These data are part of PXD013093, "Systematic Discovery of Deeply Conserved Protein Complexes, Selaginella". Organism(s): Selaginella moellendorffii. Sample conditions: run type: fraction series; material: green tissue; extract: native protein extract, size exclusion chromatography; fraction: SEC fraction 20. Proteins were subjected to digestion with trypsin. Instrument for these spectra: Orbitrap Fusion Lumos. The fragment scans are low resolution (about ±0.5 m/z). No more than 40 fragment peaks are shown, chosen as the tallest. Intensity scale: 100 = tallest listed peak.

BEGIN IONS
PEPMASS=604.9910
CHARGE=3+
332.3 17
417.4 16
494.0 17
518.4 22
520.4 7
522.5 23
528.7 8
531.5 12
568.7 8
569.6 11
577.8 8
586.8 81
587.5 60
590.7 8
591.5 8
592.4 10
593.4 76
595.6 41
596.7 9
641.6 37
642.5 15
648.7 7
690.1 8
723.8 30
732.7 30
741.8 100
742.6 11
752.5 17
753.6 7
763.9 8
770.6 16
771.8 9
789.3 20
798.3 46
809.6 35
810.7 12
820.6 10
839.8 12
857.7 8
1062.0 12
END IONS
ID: AFLPVIESFGFSTELR
Estimated probability: 0.99
Mods: none | Calculated mass: 1811.9458 Da | Precursor error: +3.0 ppm | Share of listed intensity explained: 62% | Backbone bonds with an ion: 10 of 15 | Precursor neutral mass: 1811.951 Da | Order taken from the database: A1-F2, P4-I6, F11-S12, L15-R16
Assigned peaks: 417.4 = y3 +ELR, 518.4 = y4 +T, 752.5 = y6 +FS, 809.6 = y7 +G, 586.8 = y10++ +ESF, 741.8 = y13++ +PVI, 798.3 = y14++ +L, 332.3 = b3 +AFL, 641.6 = b6 +PVI, 770.6 = b7 +E, 857.7 = b8 +S, 531.5 = b10++ +FG, 648.7 = b12++ +FS, 763.9 = b14++ +TE, 577.8 = y10-H2O++, 732.7 = y13-H2O++, 494.0 = b9-H2O++, 690.1 = b13-H2O++, 522.5 = y9++ or b10-H2O++, 642.5 = b6 iso1, 753.6 = y6 iso1, 771.8 = b7 iso1, 810.7 = y7 iso1